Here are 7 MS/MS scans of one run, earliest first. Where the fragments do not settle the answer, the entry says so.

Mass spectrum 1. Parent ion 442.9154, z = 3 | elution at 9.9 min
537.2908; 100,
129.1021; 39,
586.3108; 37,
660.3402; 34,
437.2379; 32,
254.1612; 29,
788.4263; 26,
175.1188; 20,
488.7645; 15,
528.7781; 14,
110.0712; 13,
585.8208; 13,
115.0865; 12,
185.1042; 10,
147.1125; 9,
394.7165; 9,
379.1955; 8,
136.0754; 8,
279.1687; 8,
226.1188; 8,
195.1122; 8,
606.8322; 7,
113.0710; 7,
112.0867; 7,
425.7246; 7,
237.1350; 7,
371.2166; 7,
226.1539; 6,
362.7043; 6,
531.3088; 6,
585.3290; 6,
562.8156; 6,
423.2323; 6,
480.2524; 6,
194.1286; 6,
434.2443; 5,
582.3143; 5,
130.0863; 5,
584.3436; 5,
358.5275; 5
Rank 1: PRPPHRPQWR (99%)
PTMs: none
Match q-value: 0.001
Protein match: Uncharacterized protein (Amuc_1057, B2UQZ8)
Taxon: Akkermansia muciniphila
Peak identities:
537.2908; 100 "y8^2",
129.1021; 39 "unassigned",
586.3108; 37 "y4",
660.3402; 34 "unassigned",
437.2379; 32 "precursor-NH3^3",
254.1612; 29 "b2",
788.4263; 26 "unassigned",
175.1188; 20 "y1",
488.7645; 15 "y7^2",
528.7781; 14 "y8-NH3^2",
110.0712; 13 "immonium H",
585.8208; 13 "unassigned",
115.0865; 12 "unassigned",
185.1042; 10 "unassigned",
147.1125; 9 "unassigned",
394.7165; 9 "unassigned",
379.1955; 8 "unassigned",
136.0754; 8 "unassigned",
279.1687; 8 "unassigned",
226.1188; 8 "internal PQ",
195.1122; 8 "internal PP",
606.8322; 7 "y9-NH3^2",
113.0710; 7 "unassigned",
112.0867; 7 "immonium R-NH3",
425.7246; 7 "unassigned",
237.1350; 7 "b2-NH3",
371.2166; 7 "b6^2",
226.1539; 6 "unassigned",
362.7043; 6 "b6-NH3^2",
531.3088; 6 "unassigned",
585.3290; 6 "b5",
562.8156; 6 "unassigned",
423.2323; 6 "unassigned",
480.2524; 6 "y7-NH3^2",
194.1286; 6 "unassigned",
434.2443; 5 "unassigned",
582.3143; 5 "unassigned",
130.0863; 5 "unassigned",
584.3436; 5 "unassigned",
358.5275; 5 "y8^3"

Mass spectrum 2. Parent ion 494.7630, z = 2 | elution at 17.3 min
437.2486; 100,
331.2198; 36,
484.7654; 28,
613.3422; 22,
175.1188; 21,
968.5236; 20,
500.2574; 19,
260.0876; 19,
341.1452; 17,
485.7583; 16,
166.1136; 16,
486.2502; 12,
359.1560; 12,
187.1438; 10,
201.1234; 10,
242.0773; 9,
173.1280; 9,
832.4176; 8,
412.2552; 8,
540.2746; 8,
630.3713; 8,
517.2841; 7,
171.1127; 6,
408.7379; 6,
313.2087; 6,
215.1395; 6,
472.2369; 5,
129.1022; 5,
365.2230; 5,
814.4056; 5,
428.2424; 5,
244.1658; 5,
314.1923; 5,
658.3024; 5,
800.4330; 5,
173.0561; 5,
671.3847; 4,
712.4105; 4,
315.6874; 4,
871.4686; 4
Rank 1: DGSVIADRR (99%)
PTMs: none
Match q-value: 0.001
Protein match: Peptidase M42 family protein (Amuc_0867, B2UQG5)
Taxon: Akkermansia muciniphila
Peak identities:
437.2486; 100 "y8^2",
331.2198; 36 "y2",
484.7654; 28 "unassigned",
613.3422; 22 "y5-NH3",
175.1188; 21 "y1",
968.5236; 20 "unassigned",
500.2574; 19 "y4-NH3",
260.0876; 19 "b3",
341.1452; 17 "b4-H2O",
485.7583; 16 "precursor-H2O^2",
166.1136; 16 "unassigned",
486.2502; 12 "precursor-NH3^2",
359.1560; 12 "b4",
187.1438; 10 "unassigned",
201.1234; 10 "unassigned",
242.0773; 9 "b3-H2O",
173.1280; 9 "unassigned",
832.4176; 8 "unassigned",
412.2552; 8 "unassigned",
540.2746; 8 "unassigned",
630.3713; 8 "y5",
517.2841; 7 "y4",
171.1127; 6 "unassigned",
408.7379; 6 "y7^2",
313.2087; 6 "y2-H2O",
215.1395; 6 "unassigned",
472.2369; 5 "b5",
129.1022; 5 "unassigned",
365.2230; 5 "y6^2",
814.4056; 5 "b8",
428.2424; 5 "unassigned",
244.1658; 5 "unassigned",
314.1923; 5 "y2-NH3",
658.3024; 5 "b7",
800.4330; 5 "unassigned",
173.0561; 5 "b2",
671.3847; 4 "unassigned",
712.4105; 4 "y6-NH3",
315.6874; 4 "y5^2",
871.4686; 4 "unassigned"

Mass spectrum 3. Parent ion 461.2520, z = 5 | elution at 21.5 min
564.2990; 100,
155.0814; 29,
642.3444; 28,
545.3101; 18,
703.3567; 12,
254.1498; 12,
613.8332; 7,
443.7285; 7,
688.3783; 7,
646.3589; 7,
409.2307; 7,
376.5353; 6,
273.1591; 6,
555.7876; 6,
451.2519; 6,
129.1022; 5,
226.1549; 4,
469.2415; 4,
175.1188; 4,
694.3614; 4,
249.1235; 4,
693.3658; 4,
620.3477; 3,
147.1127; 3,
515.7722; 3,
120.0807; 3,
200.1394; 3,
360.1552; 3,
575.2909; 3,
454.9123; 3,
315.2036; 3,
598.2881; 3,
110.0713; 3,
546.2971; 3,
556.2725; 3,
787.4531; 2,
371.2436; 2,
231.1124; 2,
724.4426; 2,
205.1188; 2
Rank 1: LPAKYDGFAVSYKHPAAVAPAK via the M+1 peak (70%); else something else (30%)
Peak identities:
564.2990; 100 "unassigned",
155.0814; 29 "unassigned",
642.3444; 28 "unassigned",
545.3101; 18 "unassigned",
703.3567; 12 "unassigned",
254.1498; 12 "unassigned",
613.8332; 7 "unassigned",
443.7285; 7 "unassigned",
688.3783; 7 "b6",
646.3589; 7 "unassigned",
409.2307; 7 "unassigned",
376.5353; 6 "unassigned",
273.1591; 6 "unassigned",
555.7876; 6 "unassigned",
451.2519; 6 "unassigned",
129.1022; 5 "y1-H2O",
226.1549; 4 "unassigned",
469.2415; 4 "unassigned",
175.1188; 4 "unassigned",
694.3614; 4 "unassigned",
249.1235; 4 "unassigned",
693.3658; 4 "unassigned",
620.3477; 3 "y12^2",
147.1127; 3 "y1",
515.7722; 3 "unassigned",
120.0807; 3 "immonium F",
200.1394; 3 "y2-H2O",
360.1552; 3 "unassigned",
575.2909; 3 "b11^2",
454.9123; 3 "unassigned",
315.2036; 3 "y3",
598.2881; 3 "unassigned",
110.0713; 3 "immonium H",
546.2971; 3 "unassigned",
556.2725; 3 "unassigned",
787.4531; 2 "unassigned",
371.2436; 2 "unassigned",
231.1124; 2 "unassigned",
724.4426; 2 "y8",
205.1188; 2 "unassigned"

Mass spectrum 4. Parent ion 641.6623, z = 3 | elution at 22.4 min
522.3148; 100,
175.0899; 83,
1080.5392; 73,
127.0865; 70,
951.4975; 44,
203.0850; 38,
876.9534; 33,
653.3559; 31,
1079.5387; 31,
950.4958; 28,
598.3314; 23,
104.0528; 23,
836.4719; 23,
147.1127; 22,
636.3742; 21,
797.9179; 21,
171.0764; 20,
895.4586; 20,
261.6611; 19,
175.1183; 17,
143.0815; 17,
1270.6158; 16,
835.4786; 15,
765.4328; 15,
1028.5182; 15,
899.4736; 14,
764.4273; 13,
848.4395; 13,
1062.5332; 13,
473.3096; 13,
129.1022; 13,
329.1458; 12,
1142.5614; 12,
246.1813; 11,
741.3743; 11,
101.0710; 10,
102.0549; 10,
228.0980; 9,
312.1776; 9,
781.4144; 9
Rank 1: (+26)-SGGTIRPGFEGGQMPLHR (80%); else something else (20%)
Peak identities:
522.3148; 100 "y4",
175.0899; 83 "unassigned",
1080.5392; 73 "unassigned",
127.0865; 70 "unassigned",
951.4975; 44 "unassigned",
203.0850; 38 "unassigned",
876.9534; 33 "y16^2",
653.3559; 31 "y5",
1079.5387; 31 "unassigned",
950.4958; 28 "unassigned",
598.3314; 23 "b6",
104.0528; 23 "immonium M",
836.4719; 23 "unassigned",
147.1127; 22 "unassigned",
636.3742; 21 "unassigned",
797.9179; 21 "y14^2",
171.0764; 20 "b2",
895.4586; 20 "y8",
261.6611; 19 "y4^2",
175.1183; 17 "y1",
143.0815; 17 "a2",
1270.6158; 16 "b13",
835.4786; 15 "unassigned",
765.4328; 15 "unassigned",
1028.5182; 15 "b10",
899.4736; 14 "b9",
764.4273; 13 "unassigned",
848.4395; 13 "y15^2",
1062.5332; 13 "unassigned",
473.3096; 13 "unassigned",
129.1022; 13 "unassigned",
329.1458; 12 "b4",
1142.5614; 12 "b12",
246.1813; 11 "unassigned",
741.3743; 11 "y13^2",
101.0710; 10 "immonium Q",
102.0549; 10 "immonium E",
228.0980; 9 "b3",
312.1776; 9 "y2",
781.4144; 9 "y6"

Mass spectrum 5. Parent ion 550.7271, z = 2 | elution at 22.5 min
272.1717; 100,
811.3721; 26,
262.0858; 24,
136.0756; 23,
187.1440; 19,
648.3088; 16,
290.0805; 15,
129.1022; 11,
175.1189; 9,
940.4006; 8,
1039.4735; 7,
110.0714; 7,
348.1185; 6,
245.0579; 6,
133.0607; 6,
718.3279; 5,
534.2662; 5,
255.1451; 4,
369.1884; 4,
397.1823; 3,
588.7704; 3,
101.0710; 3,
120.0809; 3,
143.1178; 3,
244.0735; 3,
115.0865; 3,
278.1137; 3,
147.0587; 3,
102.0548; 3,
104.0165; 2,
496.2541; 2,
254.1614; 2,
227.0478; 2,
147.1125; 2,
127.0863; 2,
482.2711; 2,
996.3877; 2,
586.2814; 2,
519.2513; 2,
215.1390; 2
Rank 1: DC(pam)YNFDPR (75%); else something else (25%)
Peak identities:
272.1717; 100 "y2",
811.3721; 26 "y6",
262.0858; 24 "a2",
136.0756; 23 "immonium Y",
187.1440; 19 "unassigned",
648.3088; 16 "y5",
290.0805; 15 "b2",
129.1022; 11 "unassigned",
175.1189; 9 "y1",
940.4006; 8 "unassigned",
1039.4735; 7 "unassigned",
110.0714; 7 "unassigned",
348.1185; 6 "unassigned",
245.0579; 6 "unassigned",
133.0607; 6 "unassigned",
718.3279; 5 "unassigned",
534.2662; 5 "y4",
255.1451; 4 "y2-NH3",
369.1884; 4 "y3-H2O",
397.1823; 3 "y6-H2O^2",
588.7704; 3 "unassigned",
101.0710; 3 "unassigned",
120.0809; 3 "immonium F",
143.1178; 3 "unassigned",
244.0735; 3 "unassigned",
115.0865; 3 "unassigned",
278.1137; 3 "internal YN",
147.0587; 3 "unassigned",
102.0548; 3 "unassigned",
104.0165; 2 "unassigned",
496.2541; 2 "unassigned",
254.1614; 2 "y2-H2O",
227.0478; 2 "unassigned",
147.1125; 2 "unassigned",
127.0863; 2 "unassigned",
482.2711; 2 "unassigned",
996.3877; 2 "unassigned",
586.2814; 2 "unassigned",
519.2513; 2 "unassigned",
215.1390; 2 "unassigned"

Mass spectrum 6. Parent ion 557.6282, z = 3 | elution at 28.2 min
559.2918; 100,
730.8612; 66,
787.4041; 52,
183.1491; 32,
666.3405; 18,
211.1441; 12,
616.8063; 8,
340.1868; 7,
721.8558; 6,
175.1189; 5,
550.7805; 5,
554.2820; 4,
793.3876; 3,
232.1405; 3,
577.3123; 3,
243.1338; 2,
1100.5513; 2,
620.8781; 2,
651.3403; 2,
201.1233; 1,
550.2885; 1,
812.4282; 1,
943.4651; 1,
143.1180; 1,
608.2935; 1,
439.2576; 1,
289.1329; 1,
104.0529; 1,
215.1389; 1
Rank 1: PLEVDPARSESLAMR (90%)
PTMs: none
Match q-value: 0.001
Protein match: Small ribosomal subunit protein uS7 (rpsG, B2UMU3)
Taxon: Akkermansia muciniphila
Peak identities:
559.2918; 100 "y10^2",
730.8612; 66 "y13^2",
787.4041; 52 "y14^2",
183.1491; 32 "a2",
666.3405; 18 "y12^2",
211.1441; 12 "b2",
616.8063; 8 "y11^2",
340.1868; 7 "b3",
721.8558; 6 "y13-H2O^2",
175.1189; 5 "y1",
550.7805; 5 "y10-NH3^2",
554.2820; 4 "b5",
793.3876; 3 "y7",
232.1405; 3 "unassigned",
577.3123; 3 "y5",
243.1338; 2 "internal LE",
1100.5513; 2 "y10-NH3",
620.8781; 2 "unassigned",
651.3403; 2 "b6",
201.1233; 1 "internal SL",
550.2885; 1 "y10-H2O^2",
812.4282; 1 "unassigned",
943.4651; 1 "unassigned",
143.1180; 1 "unassigned",
608.2935; 1 "y11-NH3^2",
439.2576; 1 "b4",
289.1329; 1 "y2-NH3",
104.0529; 1 "immonium M",
215.1389; 1 "internal LE-CO"

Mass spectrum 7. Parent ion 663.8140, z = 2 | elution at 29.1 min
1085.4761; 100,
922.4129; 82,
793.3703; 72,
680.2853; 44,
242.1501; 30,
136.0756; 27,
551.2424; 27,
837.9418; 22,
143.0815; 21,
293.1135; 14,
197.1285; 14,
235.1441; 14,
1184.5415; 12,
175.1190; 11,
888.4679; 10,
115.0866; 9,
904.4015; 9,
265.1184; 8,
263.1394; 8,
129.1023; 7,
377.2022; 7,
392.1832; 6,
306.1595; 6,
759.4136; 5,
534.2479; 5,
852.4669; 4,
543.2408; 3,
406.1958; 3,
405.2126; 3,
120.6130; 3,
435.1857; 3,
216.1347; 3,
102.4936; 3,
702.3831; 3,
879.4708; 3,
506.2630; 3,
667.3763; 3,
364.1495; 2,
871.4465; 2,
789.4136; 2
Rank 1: AAVYELEC(pam)AMR (75%); else something else (25%)
Peak identities:
1085.4761; 100 "y8",
922.4129; 82 "y7",
793.3703; 72 "y6",
680.2853; 44 "y5",
242.1501; 30 "b3",
136.0756; 27 "immonium Y",
551.2424; 27 "y4",
837.9418; 22 "unassigned",
143.0815; 21 "b2",
293.1135; 14 "internal YE",
197.1285; 14 "unassigned",
235.1441; 14 "internal VY-CO",
1184.5415; 12 "y9",
175.1190; 11 "y1",
888.4679; 10 "unassigned",
115.0866; 9 "a2",
904.4015; 9 "y7-H2O",
265.1184; 8 "internal YE-CO",
263.1394; 8 "internal VY",
129.1023; 7 "unassigned",
377.2022; 7 "unassigned",
392.1832; 6 "internal VYE",
306.1595; 6 "y2",
759.4136; 5 "unassigned",
534.2479; 5 "unassigned",
852.4669; 4 "unassigned",
543.2408; 3 "y8^2",
406.1958; 3 "internal YEL",
405.2126; 3 "b4",
120.6130; 3 "unassigned",
435.1857; 3 "unassigned",
216.1347; 3 "unassigned",
102.4936; 3 "unassigned",
702.3831; 3 "unassigned",
879.4708; 3 "unassigned",
506.2630; 3 "unassigned",
667.3763; 3 "unassigned",
364.1495; 2 "unassigned",
871.4465; 2 "unassigned",
789.4136; 2 "unassigned"

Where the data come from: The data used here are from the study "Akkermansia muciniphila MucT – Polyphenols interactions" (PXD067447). The material is from Akkermansia muciniphila ATCC BAA-835. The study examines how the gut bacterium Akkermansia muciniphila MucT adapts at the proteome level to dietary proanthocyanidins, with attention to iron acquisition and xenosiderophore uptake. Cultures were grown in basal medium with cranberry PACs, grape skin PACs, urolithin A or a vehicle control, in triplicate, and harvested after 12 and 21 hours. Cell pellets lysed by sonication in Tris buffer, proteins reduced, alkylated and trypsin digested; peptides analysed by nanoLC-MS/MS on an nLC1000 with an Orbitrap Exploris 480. Experimental condition: strain: MucT (ATCC BAA-835); material: cells; medium: basal medium; treatment: vehicle control; time: 12 h. Protein cleavage by trypsin. Which instrument and fragmentation? Orbitrap Exploris 480 and HCD.